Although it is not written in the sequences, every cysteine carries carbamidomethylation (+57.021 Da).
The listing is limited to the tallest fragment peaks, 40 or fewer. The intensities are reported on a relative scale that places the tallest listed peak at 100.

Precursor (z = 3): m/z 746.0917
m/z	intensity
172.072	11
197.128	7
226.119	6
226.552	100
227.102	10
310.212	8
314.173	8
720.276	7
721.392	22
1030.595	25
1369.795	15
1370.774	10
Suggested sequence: GNVGIAEILPEIPVIPADYKK
Certainty: 60%
Close rivals: something unlisted (prob. 40%)
Peak identities: 1030.595 y9; 721.392 y6; 1369.795 y12; 172.072 b2; 310.212 internal-IPV; 314.173 internal-IAE

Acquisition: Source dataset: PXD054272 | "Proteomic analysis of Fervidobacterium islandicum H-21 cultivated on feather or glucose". Species: Fervidobacterium islandicum. Proteins were subjected to digestion with trypsin. Instrument for these spectra: Orbitrap Exploris 480.